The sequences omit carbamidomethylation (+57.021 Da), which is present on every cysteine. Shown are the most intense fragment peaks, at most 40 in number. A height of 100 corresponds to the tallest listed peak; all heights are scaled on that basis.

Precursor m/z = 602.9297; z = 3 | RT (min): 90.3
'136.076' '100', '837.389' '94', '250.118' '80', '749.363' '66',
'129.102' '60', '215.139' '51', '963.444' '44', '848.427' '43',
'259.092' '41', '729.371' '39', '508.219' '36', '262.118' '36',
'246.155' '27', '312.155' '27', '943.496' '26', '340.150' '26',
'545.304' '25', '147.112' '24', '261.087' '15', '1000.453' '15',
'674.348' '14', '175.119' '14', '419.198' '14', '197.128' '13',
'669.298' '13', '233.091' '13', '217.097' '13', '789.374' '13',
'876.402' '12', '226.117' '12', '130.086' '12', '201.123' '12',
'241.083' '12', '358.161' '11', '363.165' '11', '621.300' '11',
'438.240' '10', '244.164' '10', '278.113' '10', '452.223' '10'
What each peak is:
m/z 147.11: y1 +K
m/z 669.30: y6
m/z 837.39: y8 +PA
m/z 419.20: y8++
m/z 1000.45: y9 +Y
m/z 278.11: b2 +NY
m/z 129.10: y1-H2O
m/z 130.09: y1-NH3
m/z 261.09: b2-NH3
m/z 250.12: a2
m/z 136.08: Imm-Y
Call: NYDGDNKYPAACGSFK [90%]
Modified residues: only the fixed ones; Precursor mass error: -0.3 ppm; Intensity explained: 39%; Bond coverage: 5 of 15; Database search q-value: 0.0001; Observed mass: 1805.767 Da; Order taken from the database: N1-Y2, D3-K7, P9-A10, A11-F15

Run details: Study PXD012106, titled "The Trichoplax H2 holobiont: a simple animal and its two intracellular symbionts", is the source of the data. The sample was obtained from Trichoplax sp. H2. Sample details: material: whole animals. Proteins were digested with trypsin. Run on Q Exactive, fragmented with HCD.